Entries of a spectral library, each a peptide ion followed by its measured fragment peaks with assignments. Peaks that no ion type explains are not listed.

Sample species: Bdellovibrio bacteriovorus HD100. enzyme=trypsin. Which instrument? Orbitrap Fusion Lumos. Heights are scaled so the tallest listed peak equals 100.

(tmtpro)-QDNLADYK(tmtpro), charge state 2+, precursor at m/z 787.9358
-----
305.2153(50) "tag ion"
433.2723(55) "b1"
451.3203(65) "y1"
548.3002(92) "b2"
614.3822(84) "y2"
662.3422(50) "b3"
729.4106(37) "y3"
747.4279(29) "a4"
775.4233(60) "b4"
778.9290(32) "prec-18^2"
800.4489(52) "y4"
846.4581(37) "b5"
961.4935(100) "b6"
1027.5740(33) "y6"
-----
Confidence in the match: secure, 99%

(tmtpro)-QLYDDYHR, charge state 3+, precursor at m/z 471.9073
-----
136.0755(49) "imm(Y)"
175.1189(19) "y1"
295.1511(5) "y2-17"
295.6365(3) "y4^2"
301.1311(3) "int. YH"
305.2144(16) "tag ion"
312.1768(10) "y2"
353.1511(2) "y5^2"
405.2780(10) "a1"
433.2727(100) "b1"
458.2141(5) "y3-17"
475.2406(28) "y3"
518.3624(9) "a2"
546.3569(36) "b2"
590.2664(21) "y4"
705.2939(38) "y5"
850.3500(2) "y6-18"
868.3540(16) "y6"
981.4474(2) "y7"
-----
Confidence in the match: secure, 99%